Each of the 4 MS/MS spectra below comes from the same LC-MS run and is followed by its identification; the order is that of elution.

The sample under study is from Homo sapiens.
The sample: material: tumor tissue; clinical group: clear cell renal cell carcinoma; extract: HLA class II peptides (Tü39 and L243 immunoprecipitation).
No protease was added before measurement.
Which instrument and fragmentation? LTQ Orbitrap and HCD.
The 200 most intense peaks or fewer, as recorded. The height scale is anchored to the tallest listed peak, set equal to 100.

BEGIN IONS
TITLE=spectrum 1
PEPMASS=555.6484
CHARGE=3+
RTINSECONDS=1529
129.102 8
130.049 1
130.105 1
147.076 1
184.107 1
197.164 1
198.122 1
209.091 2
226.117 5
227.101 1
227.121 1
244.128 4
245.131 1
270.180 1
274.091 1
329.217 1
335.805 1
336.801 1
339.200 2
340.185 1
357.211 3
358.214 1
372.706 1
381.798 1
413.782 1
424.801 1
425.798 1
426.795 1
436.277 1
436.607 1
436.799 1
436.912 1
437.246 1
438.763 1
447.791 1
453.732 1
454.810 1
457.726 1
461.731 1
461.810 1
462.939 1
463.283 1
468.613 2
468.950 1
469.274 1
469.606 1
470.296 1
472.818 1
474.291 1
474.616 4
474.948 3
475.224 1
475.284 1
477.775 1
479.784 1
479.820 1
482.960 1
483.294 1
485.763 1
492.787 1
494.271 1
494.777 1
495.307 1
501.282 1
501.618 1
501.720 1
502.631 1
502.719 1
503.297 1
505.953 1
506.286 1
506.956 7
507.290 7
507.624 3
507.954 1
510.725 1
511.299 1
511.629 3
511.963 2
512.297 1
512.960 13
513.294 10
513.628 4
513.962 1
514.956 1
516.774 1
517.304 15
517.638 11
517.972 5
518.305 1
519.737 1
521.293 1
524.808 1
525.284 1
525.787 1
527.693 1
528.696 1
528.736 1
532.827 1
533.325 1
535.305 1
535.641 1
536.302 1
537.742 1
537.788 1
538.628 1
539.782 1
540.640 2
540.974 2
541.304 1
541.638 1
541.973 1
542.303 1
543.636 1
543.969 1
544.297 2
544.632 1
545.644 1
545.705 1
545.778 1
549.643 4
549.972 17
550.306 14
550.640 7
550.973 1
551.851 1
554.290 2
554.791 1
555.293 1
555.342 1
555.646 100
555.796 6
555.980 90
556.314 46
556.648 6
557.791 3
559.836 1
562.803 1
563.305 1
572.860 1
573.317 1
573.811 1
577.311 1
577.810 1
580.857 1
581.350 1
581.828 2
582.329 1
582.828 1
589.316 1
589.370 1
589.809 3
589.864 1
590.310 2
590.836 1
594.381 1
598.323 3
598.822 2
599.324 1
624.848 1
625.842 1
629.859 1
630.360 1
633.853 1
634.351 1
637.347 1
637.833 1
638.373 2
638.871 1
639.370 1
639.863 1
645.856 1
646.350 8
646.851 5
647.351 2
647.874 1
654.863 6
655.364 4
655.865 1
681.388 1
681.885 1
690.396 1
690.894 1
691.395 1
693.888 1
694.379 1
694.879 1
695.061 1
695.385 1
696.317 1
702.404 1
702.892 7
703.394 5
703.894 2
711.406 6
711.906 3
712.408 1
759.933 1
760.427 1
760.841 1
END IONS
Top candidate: DKILAHSRIRGRDQ, 0.99
Precursor mass error: +0.2 ppm; Protein: Periostin (POSTN, Q15063); Protein positions: 26-39; Stretches of unproven order: S7-R8, I9-R10, G11-D13
Interpreted peaks: 130.049 = y1-NH3, 147.076 = y1, 226.117 = b2-H2O, 227.101 = b2-NH3, 227.121 = b2-H2O iso1, 244.128 = b2, 245.131 = b2 iso1, 329.217 = a3, 339.200 = b3-H2O, 340.185 = b3-NH3, 357.211 = b3, 358.214 = b3 iso1, 372.706 = y6(2+), 436.912 = y11(3+), 437.246 = y11(3+) iso1, 470.296 = b4, 475.224 = y4, 485.763 = y8-NH3(2+), 494.271 = y8(2+), 494.777 = y8(2+) iso1, 517.304 = y13(3+), 517.638 = y13(3+) iso1, 517.972 = y13(3+) iso2, 518.305 = y13(3+) iso3, 549.643 = prec-H2O(3+), 549.972 = prec-NH3(3+), 550.306 = prec-NH3(3+) iso1, 550.640 = prec-NH3(3+) iso2, 550.973 = prec-NH3(3+) iso3, 555.646 = prec(3+), 555.980 = prec(3+) iso1, 556.314 = prec(3+) iso2, 556.648 = prec(3+) iso3, 562.803 = y9(2+), 563.305 = y9(2+) iso1, 589.316 = y10-H2O(2+), 589.809 = y10-NH3(2+), 590.310 = y10-NH3(2+) iso1, 598.323 = y10(2+), 598.822 = y10(2+) iso1, 599.324 = y10(2+) iso2, 645.856 = y11-H2O(2+), 646.350 = y11-NH3(2+), 646.851 = y11-NH3(2+) iso1, 647.351 = y11-NH3(2+) iso2, 654.863 = y11(2+), 655.364 = y11(2+) iso1, 655.865 = y11(2+) iso2, 702.404 = y12-H2O(2+), 702.892 = y12-NH3(2+), 703.394 = y12-NH3(2+) iso1, 703.894 = y12-NH3(2+) iso2, 711.406 = y12(2+), 711.906 = y12(2+) iso1, 712.408 = y12(2+) iso2, 759.933 = b13(2+)

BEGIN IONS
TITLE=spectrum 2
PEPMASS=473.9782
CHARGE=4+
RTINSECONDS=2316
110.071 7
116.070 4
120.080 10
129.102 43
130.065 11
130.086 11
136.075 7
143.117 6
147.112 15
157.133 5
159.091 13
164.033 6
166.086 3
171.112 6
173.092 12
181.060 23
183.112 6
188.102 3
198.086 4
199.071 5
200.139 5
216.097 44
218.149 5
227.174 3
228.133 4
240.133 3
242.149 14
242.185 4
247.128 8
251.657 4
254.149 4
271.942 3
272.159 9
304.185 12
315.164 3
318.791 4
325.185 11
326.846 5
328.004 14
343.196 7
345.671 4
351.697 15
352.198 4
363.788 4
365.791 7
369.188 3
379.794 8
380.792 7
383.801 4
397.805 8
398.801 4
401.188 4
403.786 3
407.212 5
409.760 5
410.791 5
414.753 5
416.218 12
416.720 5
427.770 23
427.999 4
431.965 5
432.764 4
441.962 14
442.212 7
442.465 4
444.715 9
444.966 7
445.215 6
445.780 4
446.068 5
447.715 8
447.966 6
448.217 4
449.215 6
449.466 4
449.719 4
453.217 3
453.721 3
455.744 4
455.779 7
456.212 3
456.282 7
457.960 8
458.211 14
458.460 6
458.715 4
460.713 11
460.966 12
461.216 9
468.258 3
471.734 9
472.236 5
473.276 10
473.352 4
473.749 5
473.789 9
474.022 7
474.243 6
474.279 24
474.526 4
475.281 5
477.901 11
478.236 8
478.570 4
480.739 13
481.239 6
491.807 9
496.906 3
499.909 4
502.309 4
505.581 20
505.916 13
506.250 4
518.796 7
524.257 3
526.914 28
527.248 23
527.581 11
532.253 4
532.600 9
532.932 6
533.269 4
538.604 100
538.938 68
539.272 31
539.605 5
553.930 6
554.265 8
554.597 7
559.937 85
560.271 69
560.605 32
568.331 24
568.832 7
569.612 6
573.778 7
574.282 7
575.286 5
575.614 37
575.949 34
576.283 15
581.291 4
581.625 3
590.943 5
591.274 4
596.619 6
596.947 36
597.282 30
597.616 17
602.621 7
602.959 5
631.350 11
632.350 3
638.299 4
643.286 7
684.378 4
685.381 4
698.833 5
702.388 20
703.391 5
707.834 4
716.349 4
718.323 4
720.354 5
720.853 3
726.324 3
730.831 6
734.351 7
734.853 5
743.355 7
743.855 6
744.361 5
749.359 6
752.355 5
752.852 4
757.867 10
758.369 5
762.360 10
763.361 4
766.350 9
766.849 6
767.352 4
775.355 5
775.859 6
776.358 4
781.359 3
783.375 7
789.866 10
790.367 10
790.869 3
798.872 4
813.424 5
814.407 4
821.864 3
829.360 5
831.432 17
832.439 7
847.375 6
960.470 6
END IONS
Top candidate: SQVM[+15.9949]REWEEAERQAK, 0.99
Precursor mass error: -0.5 ppm; Protein: Amyloid-beta precursor protein (APP, P05067); Protein positions: 407-421; Stretches of unproven order: R12-Q13
Interpreted peaks: 129.102 = y1-H2O, 130.086 = y1-NH3, 147.112 = y1, 159.091 = imm. W, 188.102 = a2, 198.086 = b2-H2O, 199.071 = b2-NH3, 200.139 = y2-H2O, 216.097 = b2, 218.149 = y2, 251.657 = y4(2+), 315.164 = b3, 351.697 = y6(2+), 352.198 = y6(2+) iso1, 407.212 = y7-H2O(2+), 416.218 = y7(2+), 416.720 = y7(2+) iso1, 458.211 = b7-H2O(2+), 458.715 = b7-H2O(2+) iso1, 471.734 = y8-H2O(2+), 472.236 = y8-H2O(2+) iso1, 477.901 = y11(3+), 478.236 = y11(3+) iso1, 478.570 = y11(3+) iso2, 480.739 = y8(2+), 481.239 = y8(2+) iso1, 502.309 = y4, 526.914 = y12(3+), 527.248 = y12(3+) iso1, 527.581 = y12(3+) iso2, 532.253 = int(VM[+15.9949]RE), 559.937 = y13(3+), 560.271 = y13(3+) iso1, 560.605 = y13(3+) iso2, 573.778 = y9(2+), 574.282 = y9(2+) iso1, 602.621 = y14(3+), 602.959 = y14(3+) iso1, 631.350 = y5, 632.350 = y5 iso1, 638.299 = y10(2+), 684.378 = y6-H2O, 702.388 = y6, 703.391 = y6 iso1, 707.834 = y11-NH3(2+), 716.349 = y11(2+), 757.867 = y12-CH4SO(2+), 758.369 = y12-CH4SO(2+) iso1, 781.359 = y12-NH3(2+), 789.866 = y12(2+), 790.367 = y12(2+) iso1, 790.869 = y12(2+) iso2, 813.424 = y7-H2O, 814.407 = y7-NH3, 831.432 = y7, 832.439 = y7 iso1, 960.470 = y8

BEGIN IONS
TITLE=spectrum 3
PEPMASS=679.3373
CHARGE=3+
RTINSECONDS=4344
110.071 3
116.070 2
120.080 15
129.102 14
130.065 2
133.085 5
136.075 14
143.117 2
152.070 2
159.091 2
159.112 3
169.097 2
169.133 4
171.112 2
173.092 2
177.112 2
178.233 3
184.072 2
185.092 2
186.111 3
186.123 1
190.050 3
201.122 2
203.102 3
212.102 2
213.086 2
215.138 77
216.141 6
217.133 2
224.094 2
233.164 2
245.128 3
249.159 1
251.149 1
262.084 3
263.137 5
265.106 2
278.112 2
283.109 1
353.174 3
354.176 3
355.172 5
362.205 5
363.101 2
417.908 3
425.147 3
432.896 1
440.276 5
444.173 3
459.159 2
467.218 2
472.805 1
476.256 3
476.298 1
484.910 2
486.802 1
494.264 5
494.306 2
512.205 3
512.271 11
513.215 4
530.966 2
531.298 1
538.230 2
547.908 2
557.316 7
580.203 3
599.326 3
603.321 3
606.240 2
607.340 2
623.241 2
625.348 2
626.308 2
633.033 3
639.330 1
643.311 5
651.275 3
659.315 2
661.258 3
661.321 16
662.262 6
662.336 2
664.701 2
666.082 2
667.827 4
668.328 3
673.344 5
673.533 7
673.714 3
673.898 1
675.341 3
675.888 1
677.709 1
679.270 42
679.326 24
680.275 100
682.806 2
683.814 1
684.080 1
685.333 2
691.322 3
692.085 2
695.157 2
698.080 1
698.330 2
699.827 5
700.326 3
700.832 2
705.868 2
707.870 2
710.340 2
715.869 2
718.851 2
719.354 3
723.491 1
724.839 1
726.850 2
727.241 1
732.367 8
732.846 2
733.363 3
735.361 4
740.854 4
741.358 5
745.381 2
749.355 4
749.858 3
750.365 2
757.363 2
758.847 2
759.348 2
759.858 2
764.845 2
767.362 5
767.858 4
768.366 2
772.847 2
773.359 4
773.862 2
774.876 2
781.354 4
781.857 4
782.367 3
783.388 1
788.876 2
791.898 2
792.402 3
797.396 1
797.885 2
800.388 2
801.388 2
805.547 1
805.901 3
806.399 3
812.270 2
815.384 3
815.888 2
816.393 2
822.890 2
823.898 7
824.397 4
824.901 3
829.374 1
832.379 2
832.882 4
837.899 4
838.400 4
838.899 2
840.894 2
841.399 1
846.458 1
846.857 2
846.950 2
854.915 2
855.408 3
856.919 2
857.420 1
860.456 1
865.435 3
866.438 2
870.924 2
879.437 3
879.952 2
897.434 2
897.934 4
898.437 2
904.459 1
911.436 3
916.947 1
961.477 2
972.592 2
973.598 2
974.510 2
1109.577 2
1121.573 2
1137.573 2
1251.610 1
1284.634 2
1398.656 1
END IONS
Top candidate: LARDFEKNYNM[+15.9949]YIFPV, 0.90
Precursor mass error: +1.3 ppm; Protein: SPARC (SPARC, P09486); Protein positions: 216-231; Stretches of unproven order: L1-F5, P15-V16
Interpreted peaks: 120.080 = imm. F, 136.075 = imm. Y, 215.138 = y2, 216.141 = y2 iso1, 362.205 = y3, 425.147 = int(YNM[+15.9949]), 538.230 = int(NM[+15.9949]YI), 603.321 = b5, 626.308 = b10(2+), 673.344 = prec-H2O(3+), 691.322 = b11-NH3(2+), 699.827 = b11(2+), 700.326 = b11(2+) iso1, 700.832 = b11(2+) iso2, 732.367 = b6, 772.847 = b12-NH3(2+), 781.354 = b12(2+), 781.857 = b12(2+) iso1, 829.374 = b13-NH3(2+), 837.899 = b13(2+), 838.400 = b13(2+) iso1, 838.899 = b13(2+) iso2, 860.456 = b7, 911.436 = b14(2+), 974.510 = b8, 1109.577 = a9, 1137.573 = b9, 1251.610 = b10, 1398.656 = b11

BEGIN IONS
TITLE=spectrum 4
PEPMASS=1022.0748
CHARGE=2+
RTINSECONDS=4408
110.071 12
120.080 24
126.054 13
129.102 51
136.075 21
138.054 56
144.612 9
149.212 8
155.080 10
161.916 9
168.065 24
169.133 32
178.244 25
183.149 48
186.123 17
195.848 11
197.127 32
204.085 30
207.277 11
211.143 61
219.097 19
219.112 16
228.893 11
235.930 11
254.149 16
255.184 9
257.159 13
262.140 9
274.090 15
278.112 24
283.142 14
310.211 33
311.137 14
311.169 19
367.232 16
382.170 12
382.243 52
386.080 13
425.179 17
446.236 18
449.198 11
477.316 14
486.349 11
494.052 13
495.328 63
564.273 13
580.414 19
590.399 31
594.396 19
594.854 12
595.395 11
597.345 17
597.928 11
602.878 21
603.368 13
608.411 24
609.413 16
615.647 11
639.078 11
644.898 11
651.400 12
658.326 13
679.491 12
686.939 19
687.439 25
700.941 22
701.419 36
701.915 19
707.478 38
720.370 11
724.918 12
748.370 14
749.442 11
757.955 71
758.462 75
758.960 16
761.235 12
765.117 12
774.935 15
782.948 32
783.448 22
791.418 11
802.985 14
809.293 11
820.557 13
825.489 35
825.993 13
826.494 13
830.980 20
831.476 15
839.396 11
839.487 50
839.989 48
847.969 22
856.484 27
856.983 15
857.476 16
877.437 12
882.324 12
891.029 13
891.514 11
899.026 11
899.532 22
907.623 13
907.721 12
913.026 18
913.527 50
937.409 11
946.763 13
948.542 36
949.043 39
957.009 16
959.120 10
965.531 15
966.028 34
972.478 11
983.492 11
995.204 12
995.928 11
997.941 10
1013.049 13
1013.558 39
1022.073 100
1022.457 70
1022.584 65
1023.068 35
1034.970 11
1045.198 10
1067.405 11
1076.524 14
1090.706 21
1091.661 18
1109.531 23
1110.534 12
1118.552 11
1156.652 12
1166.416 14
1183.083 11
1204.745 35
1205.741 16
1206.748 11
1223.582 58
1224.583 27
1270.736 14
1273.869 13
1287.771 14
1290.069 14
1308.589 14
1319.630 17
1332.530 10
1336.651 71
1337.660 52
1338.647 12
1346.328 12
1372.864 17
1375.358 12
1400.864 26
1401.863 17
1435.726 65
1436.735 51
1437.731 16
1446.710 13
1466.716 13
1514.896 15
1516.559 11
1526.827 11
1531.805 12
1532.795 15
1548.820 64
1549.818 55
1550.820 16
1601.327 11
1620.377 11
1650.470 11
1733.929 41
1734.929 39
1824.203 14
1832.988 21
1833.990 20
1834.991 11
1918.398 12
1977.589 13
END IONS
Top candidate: IPVGKLVLNRNPVNYFAE, 0.99
Precursor mass error: +1.8 ppm; Stretches of unproven order: none
Interpreted peaks: 120.080 = imm. F, 136.075 = imm. Y, 169.133 = int(PV-CO), 183.149 = a2, 186.123 = int(GK), 197.127 = int(PV), 211.143 = b2, 219.097 = y2, 219.112 = int(FA), 254.149 = int(PVG), 278.112 = int(NY), 283.142 = int(YF-CO), 310.211 = b3, 311.137 = int(YF), 311.169 = int(NPV), 367.232 = b4, 382.243 = int(PVGK), 425.179 = int(NYF), 477.316 = b5-H2O, 495.328 = b5, 580.414 = a6, 590.399 = b6-H2O, 594.396 = int(PVGKLV), 595.395 = int(PVGKLV) iso1, 602.878 = b11(2+), 608.411 = b6, 609.413 = b6 iso1, 651.400 = b12(2+), 700.941 = b13(2+), 707.478 = b7, 749.442 = b14-NH3(2+), 757.955 = b14(2+), 758.462 = b14(2+) iso1, 758.960 = b14(2+) iso2, 820.557 = b8, 830.980 = b15-NH3(2+), 831.476 = b15-NH3(2+) iso1, 839.396 = y7, 839.487 = b15(2+), 839.989 = b15(2+) iso1, 913.026 = b16(2+), 948.542 = b17(2+), 949.043 = b17(2+) iso1, 957.009 = y17-NH3(2+), 965.531 = y17(2+), 966.028 = y17(2+) iso1, 1013.049 = prec-H2O(2+), 1013.558 = prec-NH3(2+), 1022.073 = prec(2+), 1090.706 = b10, 1109.531 = y9, 1110.534 = y9 iso1, 1204.745 = b11, 1205.741 = b11 iso1, 1206.748 = b11 iso2, 1223.582 = y10, 1224.583 = y10 iso1, 1319.630 = y11-NH3, 1336.651 = y11, 1337.660 = y11 iso1, 1372.864 = a13, 1400.864 = b13, 1401.863 = b13 iso1, 1435.726 = y12, 1436.735 = y12 iso1, 1437.731 = y12 iso2, 1514.896 = b14, 1531.805 = y13-NH3, 1532.795 = y13-NH3 iso1, 1548.820 = y13, 1549.818 = y13 iso1, 1550.820 = y13 iso2, 1733.929 = y15, 1734.929 = y15 iso1, 1832.988 = y16, 1833.990 = y16 iso1, 1834.991 = y16 iso2